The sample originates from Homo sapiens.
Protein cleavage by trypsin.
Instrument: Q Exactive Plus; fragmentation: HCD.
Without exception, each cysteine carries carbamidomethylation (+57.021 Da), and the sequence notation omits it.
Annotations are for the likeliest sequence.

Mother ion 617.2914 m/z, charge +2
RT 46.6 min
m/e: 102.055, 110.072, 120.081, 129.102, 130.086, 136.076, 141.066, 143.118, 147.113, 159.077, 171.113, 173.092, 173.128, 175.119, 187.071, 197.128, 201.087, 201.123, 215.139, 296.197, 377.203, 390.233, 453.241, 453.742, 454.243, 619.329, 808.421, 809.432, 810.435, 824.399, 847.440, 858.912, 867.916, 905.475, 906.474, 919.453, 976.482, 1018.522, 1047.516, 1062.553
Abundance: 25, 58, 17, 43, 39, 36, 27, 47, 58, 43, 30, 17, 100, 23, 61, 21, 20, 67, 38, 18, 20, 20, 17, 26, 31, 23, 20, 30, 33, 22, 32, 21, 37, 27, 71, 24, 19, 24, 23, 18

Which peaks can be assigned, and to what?
- b2, 187.071
- y1, 147.113
- y1-H2O, 129.102
- a2, 159.077
- y1-NH3, 130.086
- y7, 847.440
- imm(E), 102.055
- y9, 1047.516
- y5, 619.329
- y3, 377.203
- y8, 976.482

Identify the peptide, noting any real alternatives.
GEAEDILETEK
Estimated confidence: strong

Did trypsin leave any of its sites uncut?
It has none.

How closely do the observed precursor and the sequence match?
A theoretical m/z of 617.2959 puts the error at -7.3 ppm.

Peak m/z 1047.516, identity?
That peak, m/z 1047.516, is y9: the last 9 residues (AEDILETEK), charge 1+.